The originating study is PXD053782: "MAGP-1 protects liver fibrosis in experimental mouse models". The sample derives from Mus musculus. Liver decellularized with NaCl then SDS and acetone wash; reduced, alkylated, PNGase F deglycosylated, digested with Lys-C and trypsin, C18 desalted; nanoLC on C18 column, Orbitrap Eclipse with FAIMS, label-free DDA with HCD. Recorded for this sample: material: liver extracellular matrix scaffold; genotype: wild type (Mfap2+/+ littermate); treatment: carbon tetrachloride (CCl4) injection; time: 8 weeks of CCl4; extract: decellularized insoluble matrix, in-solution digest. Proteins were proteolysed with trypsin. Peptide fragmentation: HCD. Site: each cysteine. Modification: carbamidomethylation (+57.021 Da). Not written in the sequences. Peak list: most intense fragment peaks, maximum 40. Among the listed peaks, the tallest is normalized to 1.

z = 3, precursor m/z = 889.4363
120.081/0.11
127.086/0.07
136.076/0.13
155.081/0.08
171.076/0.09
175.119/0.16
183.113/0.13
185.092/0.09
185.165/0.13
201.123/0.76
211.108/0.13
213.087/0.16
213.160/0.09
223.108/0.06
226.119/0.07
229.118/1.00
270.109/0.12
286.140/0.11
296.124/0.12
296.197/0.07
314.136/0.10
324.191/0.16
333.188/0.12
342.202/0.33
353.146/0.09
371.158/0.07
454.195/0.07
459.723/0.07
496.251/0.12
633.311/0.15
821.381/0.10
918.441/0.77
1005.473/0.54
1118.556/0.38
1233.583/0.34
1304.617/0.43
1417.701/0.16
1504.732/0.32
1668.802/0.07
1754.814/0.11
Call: EVIVGPDTTSYSLADLSPSTHYSAR 99%
PTMs: none
Formula: C116H180N30O42
Matched intensity: 91%
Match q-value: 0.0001
Organism: Mus musculus
Observed mass: 2665.287 Da
Order taken from the database: E1-V2, V4-T9, S10-Y11, S19-T20, S23-A24
Fragment matches:
127.09 internal GP-CO
136.08 imm Y
155.08 internal GP
175.12 y1
185.09 internal SP
185.17 internal VI-CO
201.12 a2
211.11 b2-H2O
213.09 internal PD
213.16 internal VI
229.12 b2
270.11 internal GPD
286.14 internal PST
296.12 internal PDT-H2O
314.14 internal PDT
324.19 b3-H2O
333.19 y3
342.20 b3
371.16 internal GPDT
459.72 y8^2
496.25 y4
633.31 y5
821.38 y7
918.44 y8
1005.47 y9
1118.56 y10
1233.58 y11
1304.62 y12
1417.70 y13
1504.73 y14
1754.81 y16